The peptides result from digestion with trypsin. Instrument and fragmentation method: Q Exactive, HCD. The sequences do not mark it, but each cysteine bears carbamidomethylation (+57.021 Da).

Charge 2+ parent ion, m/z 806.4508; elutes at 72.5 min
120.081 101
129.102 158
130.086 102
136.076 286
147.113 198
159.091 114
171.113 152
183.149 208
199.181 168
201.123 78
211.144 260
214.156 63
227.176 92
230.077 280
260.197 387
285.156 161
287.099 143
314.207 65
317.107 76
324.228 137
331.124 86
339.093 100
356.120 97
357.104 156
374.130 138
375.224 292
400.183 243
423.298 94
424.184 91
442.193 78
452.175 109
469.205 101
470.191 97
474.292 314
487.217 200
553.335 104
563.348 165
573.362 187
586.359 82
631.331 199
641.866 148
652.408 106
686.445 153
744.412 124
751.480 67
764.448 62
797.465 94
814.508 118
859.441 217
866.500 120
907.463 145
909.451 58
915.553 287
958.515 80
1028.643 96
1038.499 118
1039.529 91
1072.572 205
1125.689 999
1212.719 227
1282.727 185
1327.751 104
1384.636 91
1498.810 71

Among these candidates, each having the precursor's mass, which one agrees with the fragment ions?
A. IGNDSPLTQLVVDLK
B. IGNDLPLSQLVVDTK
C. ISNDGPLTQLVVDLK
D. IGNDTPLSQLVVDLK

It is A, IGNDSPLTQLVVDLK. Count the b and y ions that match: 18 for A, 7 for B, 15 for C and 14 for D.

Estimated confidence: 99%
Assignments: 129.102 y1-18, 130.086 y1-17, 147.113 y1, 171.113 b2, 183.149 internal PL-28, 211.144 internal PL, 230.077 internal ND, 260.197 y2, 285.156 b3, 287.099 internal GND, 317.107 internal NDS, 374.130 internal GNDS, 375.224 y3, 400.183 b4, 469.205 b5-18, 470.191 b5-17, 474.292 y4, 487.217 b5, 553.335 internal PLTQL, 563.348 y10^2, 573.362 y5, 686.445 y6, 814.508 y7, 915.553 y8, 1028.643 y9, 1125.689 y10, 1212.719 y11, 1327.751 y12, 1498.810 y14